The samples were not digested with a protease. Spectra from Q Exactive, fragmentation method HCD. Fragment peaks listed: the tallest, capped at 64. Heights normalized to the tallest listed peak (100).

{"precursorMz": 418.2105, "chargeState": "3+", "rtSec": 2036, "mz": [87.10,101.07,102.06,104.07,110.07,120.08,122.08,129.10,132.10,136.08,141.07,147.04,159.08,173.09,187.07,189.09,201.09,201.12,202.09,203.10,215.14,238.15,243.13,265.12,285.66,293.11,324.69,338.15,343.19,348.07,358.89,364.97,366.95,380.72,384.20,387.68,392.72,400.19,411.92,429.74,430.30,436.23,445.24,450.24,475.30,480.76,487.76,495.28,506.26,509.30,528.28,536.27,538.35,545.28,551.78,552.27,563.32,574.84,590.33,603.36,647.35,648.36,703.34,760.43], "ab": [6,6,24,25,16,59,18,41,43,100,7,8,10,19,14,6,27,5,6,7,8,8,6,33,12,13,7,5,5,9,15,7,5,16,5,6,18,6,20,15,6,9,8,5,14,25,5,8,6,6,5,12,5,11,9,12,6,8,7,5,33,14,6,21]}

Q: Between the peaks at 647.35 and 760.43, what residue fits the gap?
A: Measured gap 113.08 versus residue mass 113.08: a match to leucine or isoleucine (L/I).

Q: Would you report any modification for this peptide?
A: Negative.

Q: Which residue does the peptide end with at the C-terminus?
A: T, threonine.

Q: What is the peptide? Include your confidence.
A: YEAELGDARKT (very strong, 99%)

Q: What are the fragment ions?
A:
m/z 102.06: y1-H2O
m/z 136.08: immonium Y
m/z 238.15: y4^2+
m/z 265.12: a2
m/z 293.11: b2
m/z 380.72: y7^2+
m/z 400.19: int(GDAR)
m/z 436.23: y8-H2O^2+
m/z 445.24: y8^2+
m/z 475.30: y4
m/z 480.76: y9^2+
m/z 536.27: y10-H2O^2+
m/z 545.28: y10^2+
m/z 590.33: y5
m/z 647.35: y6
m/z 760.43: y7

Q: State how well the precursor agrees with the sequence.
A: The computed m/z is 418.2105; the error is therefore +0.1 ppm.